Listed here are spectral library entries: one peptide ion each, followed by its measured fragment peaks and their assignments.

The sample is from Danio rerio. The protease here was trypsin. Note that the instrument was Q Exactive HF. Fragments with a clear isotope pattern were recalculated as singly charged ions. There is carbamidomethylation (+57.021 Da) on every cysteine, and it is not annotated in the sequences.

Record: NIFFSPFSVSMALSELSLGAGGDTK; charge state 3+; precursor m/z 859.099
183.11 18
183.15 6
197.13 10
199.18 7
200.14 53 a2
201.12 16
212.10 7
215.14 8
217.08 7
221.13 19
228.13 48 b2
233.16 15
235.11 9
237.13 6
242.15 17 internal LGA
248.16 10 y2
249.12 10
249.16 21
256.13 10
260.11 10
276.13 12
277.16 21
298.18 17
317.13 18
331.13 10 internal GGDT
334.18 56 internal FSV
355.21 12
375.20 31 b3
383.20 7
389.19 7 internal VSMA
389.24 6
413.23 8
476.28 8
477.23 16 y5
504.27 8
533.25 17
547.26 7
548.26 8 y6
556.27 8
557.30 10
575.31 16
591.32 14
598.35 9
605.29 63 y7
609.30 7 b5
633.27 8
650.32 13
676.35 30
718.40 25
737.37 16
738.35 7
749.39 11
760.38 7 y16-NH3²⁺
763.39 100
789.38 11
790.37 25
805.40 63 y9
808.40 30
822.39 8
846.46 33
847.48 9
863.41 8
871.43 9
876.47 91
879.43 8
901.49 7
918.49 18 y10
919.49 20
938.45 12
945.51 10
980.49 16
989.45 9
1023.54 39
1024.53 17
1031.50 11
1037.48 9
1051.54 22
1063.50 9
1064.49 8
1105.57 91
1108.54 8 b10-H2O
1117.55 9 y12-NH3
1124.59 53
1134.56 42 y12
1153.55 23
1165.56 11
1180.60 17
1237.66 12
1247.65 14 y13
1263.67 14
1318.68 9 y14
1327.67 17
1328.65 17 b12
1348.71 14
1349.69 9
1480.74 11
1497.77 17
1498.80 14
1597.81 10
1841.84 9
Chance of being right: 99%

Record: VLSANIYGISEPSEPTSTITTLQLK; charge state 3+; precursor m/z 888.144
185.09 6 internal PS
185.17 5 a2
199.07 3 internal SE-H2O
199.11 6 internal PT
201.12 2 internal LS
202.05 3
212.10 4
213.16 5 b2
215.14 2 internal TI
217.08 5 internal SE
219.08 6
228.13 3 internal NI
230.11 4
242.15 2 internal LQ
260.20 4 y2
268.13 5 internal PTS-H2O
273.12 3 internal SAN
276.10 6
286.14 3 internal PTS
296.12 18 internal SEP-H2O
304.16 2
314.14 13 internal SEP
318.15 4
361.19 10
369.18 7
371.23 3 b4
386.20 5 internal LSAN
387.19 3
388.26 5 y3
389.18 4
436.22 2
451.23 8
454.23 8
468.25 4 b5-NH3
482.26 3
485.27 5 b5
501.34 4 y4
525.30 2
532.24 3
536.22 2
553.30 7
564.32 7
580.34 2 b6-H2O
581.33 4 b6-NH3
598.36 10 b6
601.85 17 y11²⁺
602.37 12
679.34 4
701.36 3
702.36 3
703.44 33 y6
719.37 3
744.40 3 b7-NH3
759.41 4
761.42 3 b7
773.39 3
793.38 19
796.42 5
800.42 4 b8-H2O
801.42 9 b8-NH3
811.31 2
815.42 3
816.53 10 y7
817.51 3
818.43 8 b8
855.36 2
892.45 14
901.45 6
914.51 3 b9-NH3
917.57 12 y8
931.52 11 b9
966.44 2
1000.53 8
1004.60 21 y9
1039.53 12
1059.46 15
1105.65 14 y10
1126.55 15
1129.59 7 b11-H2O
1147.59 5 b11
1184.70 4 y11-H2O
1185.68 4 y11-NH3
1202.70 100 y11
1222.53 26
1240.60 21
1242.58 3
1321.59 5
1323.64 7
1324.62 7
1331.74 5 y12
1387.64 10
1388.62 13
1418.76 5 y13
1493.72 5
1497.82 8 y14-H2O
1498.80 3 y14-NH3
1515.83 29 y14
1517.83 3
1557.72 7
1711.80 9
Chance of being right: 99%

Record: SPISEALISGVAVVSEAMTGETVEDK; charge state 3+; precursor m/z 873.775
185.09 3 b2
187.11 2 internal VS
189.09 2 internal SE-CO
199.07 3 internal SE-H2O
199.14 2 internal VV
201.12 3 internal IS
202.08 2
211.11 1 internal VE-H2O
213.09 4
217.08 7 internal SE
228.14 1 internal GVA
229.12 3 internal VE
230.11 50
242.15 2
244.13 2 y2-H2O
262.14 15 y2
268.17 4
270.11 3 internal SEA-H2O
288.12 10 internal SEA
298.14 4
298.18 6 b3
315.17 3 internal SGVA
326.14 6 internal VED-H2O
331.16 2
344.15 6 internal VED
369.18 2
373.17 14 y3-H2O
387.19 3 internal VSEA
391.18 15 y3
414.24 4
415.20 4
419.16 2 internal SEAM
470.22 1
484.22 2
490.25 10 y4
496.24 4 b5-H2O
498.26 2 internal PISEA
502.23 9
512.21 2
513.79 1
514.27 3
530.23 15
567.28 2 b6-H2O
585.29 11 b6
591.30 17 y5
601.26 3
611.34 3 internal PISEAL
613.84 2
643.31 3
670.38 3 a7
672.30 2
680.36 6 b7-H2O
698.37 28 b7
720.34 9 y6
725.24 3
725.40 3
732.31 2
740.33 2
741.35 1
742.32 2
759.34 2
760.36 3
777.36 54 y7
793.45 4 b8-H2O
811.46 33 b8
824.40 2 y16-NH3²⁺
860.40 5 y8-H2O
878.41 45 y8
880.47 3 b9-H2O
898.49 4 b9
899.47 3
927.50 2
937.50 32 b10-H2O
941.50 3
955.51 16 b10
971.43 2
988.48 4
991.44 6 y9-H2O
1009.45 56 y9
1020.47 2
1036.58 2 b11-H2O
1054.58 63 b11
1062.47 3 y10-H2O
1080.49 51 y10
1107.60 5 b12-H2O
1125.61 100 b12
1191.53 2 y11-H2O
1206.67 3 b13-H2O
1209.54 21 y11
1211.56 2
1224.69 33 b13
1276.60 2
1278.55 8 y12-H2O
1296.56 70 y12
1323.75 14 b14
1377.62 2 y13-H2O
1395.64 17 y13
1396.62 7
1494.70 2 y14
1565.73 2 y15
Chance of being right: 99%

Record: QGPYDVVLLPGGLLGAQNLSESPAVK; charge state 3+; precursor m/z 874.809
183.15 2 internal LP-CO
200.10 2 internal AQ
200.14 2 internal NL-CO
202.08 4
211.14 3 internal LP
212.10 31 internal PGG
213.09 6
228.13 5 internal NL
230.11 35
246.18 7 y2
256.13 5 internal SPA
268.17 5 internal LPG
286.14 3
297.19 20
325.19 31 internal LPGG
376.15 5 internal PYD
380.19 3
401.18 4
410.28 9
414.27 47 y4
429.18 3 b4-NH3
429.24 3
433.17 5 internal GPYD
438.27 16 internal PGGLL
444.28 5
467.23 2
484.25 4
495.29 10 internal PGGLLG
501.30 32 y5
514.23 7
532.24 4
538.33 2
543.22 4 b5-H2O
544.20 20 b5-NH3
551.36 2
553.27 3
561.23 4 b5
566.33 7
613.29 8
630.35 13 y6
631.32 6
632.30 4 a6
642.29 6 b6-H2O
643.27 15 b6-NH3
660.29 6 b6
694.39 9
699.36 4 y7-H2O
700.35 3 y7-NH3
717.38 53 y7
724.31 3
741.36 3 b7-H2O
742.34 24 b7-NH3
744.39 10
756.37 6
759.37 16 b7
760.36 9
762.34 3
791.40 3
808.43 7
809.43 12
810.93 4 y17-NH3²⁺
827.42 4
830.46 26 y8
854.44 9 b8-H2O
855.42 19 b8-NH3
857.47 13
863.45 3
869.44 5
872.45 42 b8
886.45 6
921.51 17
940.52 4
944.50 48 y9
967.53 11 b9-H2O
968.51 10 b9-NH3
969.50 3
985.54 84 b9
988.48 3
1054.56 7 y10-H2O
1055.53 19
1072.56 28 y10
1097.60 5
1098.59 6
1137.60 2
1138.56 3
1143.60 23 y11
1178.60 3
1183.61 11
1184.59 5
1196.64 23 b12
1200.62 100 y12
1202.61 9
1224.63 3
1254.65 4
1309.72 13 b13
1313.71 31 y13
1540.83 5 y16
1637.87 14
1637.89 44 y17
2090.36 3
Chance of being right: 99%